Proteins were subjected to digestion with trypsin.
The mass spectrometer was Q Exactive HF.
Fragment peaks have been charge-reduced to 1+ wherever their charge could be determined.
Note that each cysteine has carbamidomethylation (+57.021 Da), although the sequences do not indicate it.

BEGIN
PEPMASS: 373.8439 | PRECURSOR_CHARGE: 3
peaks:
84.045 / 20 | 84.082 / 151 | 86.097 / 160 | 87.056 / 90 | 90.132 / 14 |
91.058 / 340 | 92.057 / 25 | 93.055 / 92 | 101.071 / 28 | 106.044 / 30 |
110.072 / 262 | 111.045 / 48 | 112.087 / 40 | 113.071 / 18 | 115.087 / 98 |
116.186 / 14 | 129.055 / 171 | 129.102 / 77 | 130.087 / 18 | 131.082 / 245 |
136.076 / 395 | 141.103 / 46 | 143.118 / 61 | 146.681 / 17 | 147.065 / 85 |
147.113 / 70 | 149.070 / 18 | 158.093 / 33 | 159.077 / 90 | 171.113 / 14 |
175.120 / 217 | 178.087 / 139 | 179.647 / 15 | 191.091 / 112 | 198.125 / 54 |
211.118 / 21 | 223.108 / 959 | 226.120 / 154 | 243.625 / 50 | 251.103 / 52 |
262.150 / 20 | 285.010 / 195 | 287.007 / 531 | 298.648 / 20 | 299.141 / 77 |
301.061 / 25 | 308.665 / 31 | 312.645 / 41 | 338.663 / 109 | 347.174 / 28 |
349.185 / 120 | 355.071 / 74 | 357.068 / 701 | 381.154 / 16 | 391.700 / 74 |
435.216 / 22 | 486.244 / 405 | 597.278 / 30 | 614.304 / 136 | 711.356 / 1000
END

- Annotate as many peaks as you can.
  711.356 = y(6)+, 223.108 = a(2)+, 486.244 = y(4)+, 136.076 = immonium Y, 110.072 = immonium H, 131.082 = internal SA-CO, 175.120 = y(1)+, 226.120 = internal PQ, 614.304 = y(5)+, 349.185 = y(3)+, 159.077 = internal SA, 299.141 = y(5)-NH3++, 391.700 = y(7)++, 198.125 = internal PQ-CO, 251.103 = b(2)+, 243.625 = y(4)++, 112.087 = immonium R-NH3, 158.093 = y(1)-NH3+, 597.278 = y(5)-NH3+, 101.071 = immonium Q, 347.174 = y(6)-H2O++, 435.216 = y(8)++, 84.045 = immonium Q-NH3, 298.648 = y(5)-H2O++, 262.150 = y(2)+

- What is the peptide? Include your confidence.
  1) SYSAPQHSSR, very high

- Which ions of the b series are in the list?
  b2.

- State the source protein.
  Resuscitation-promoting factor RpfA (rpfA, A0ABY3Z5B2), residues 145 to 154.